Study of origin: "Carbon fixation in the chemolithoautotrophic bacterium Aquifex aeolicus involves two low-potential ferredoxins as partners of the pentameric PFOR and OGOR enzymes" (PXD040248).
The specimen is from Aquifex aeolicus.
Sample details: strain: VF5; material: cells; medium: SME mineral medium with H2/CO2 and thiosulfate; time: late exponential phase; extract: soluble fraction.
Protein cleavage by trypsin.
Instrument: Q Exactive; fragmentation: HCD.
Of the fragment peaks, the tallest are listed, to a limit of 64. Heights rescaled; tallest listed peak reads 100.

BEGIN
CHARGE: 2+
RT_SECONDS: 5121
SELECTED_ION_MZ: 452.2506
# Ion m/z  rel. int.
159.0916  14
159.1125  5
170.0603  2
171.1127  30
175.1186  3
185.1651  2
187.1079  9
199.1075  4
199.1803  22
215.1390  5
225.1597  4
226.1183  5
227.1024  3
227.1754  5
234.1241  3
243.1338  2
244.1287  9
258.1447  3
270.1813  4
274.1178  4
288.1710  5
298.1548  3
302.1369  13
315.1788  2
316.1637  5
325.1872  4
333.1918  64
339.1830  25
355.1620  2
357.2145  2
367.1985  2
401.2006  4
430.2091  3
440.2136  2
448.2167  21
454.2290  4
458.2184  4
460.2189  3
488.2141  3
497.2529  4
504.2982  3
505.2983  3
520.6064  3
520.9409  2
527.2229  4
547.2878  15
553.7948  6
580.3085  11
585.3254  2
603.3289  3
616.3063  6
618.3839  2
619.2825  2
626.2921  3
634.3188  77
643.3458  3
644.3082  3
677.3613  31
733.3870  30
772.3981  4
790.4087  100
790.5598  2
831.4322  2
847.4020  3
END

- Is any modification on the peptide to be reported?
  No, none.

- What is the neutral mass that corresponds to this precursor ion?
  902.487 Da, from (m/z − 1.00728) × 2.

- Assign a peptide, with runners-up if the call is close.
  LGVSVDWK (0.99)

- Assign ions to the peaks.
  m/z 159.0916: imm. W
m/z 159.1125: int. VS-CO
m/z 171.1127: b2
m/z 187.1079: int. VS
m/z 226.1183: int. GVS-H2O
m/z 244.1287: int. GVS
m/z 270.1813: b3
m/z 302.1369: int. SVD
m/z 315.1788: y2-H2O
m/z 316.1637: y2-NH3
m/z 333.1918: y2
m/z 357.2145: b4
m/z 367.1985: y6++
m/z 401.2006: int. VSVD
m/z 430.2091: y3-H2O
m/z 448.2167: y3
m/z 488.2141: int. SVDW
m/z 547.2878: y4
m/z 616.3063: y5-H2O
m/z 634.3188: y5
m/z 733.3870: y6
m/z 772.3981: y7-H2O
m/z 790.4087: y7

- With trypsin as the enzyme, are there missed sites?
  The peptide contains none.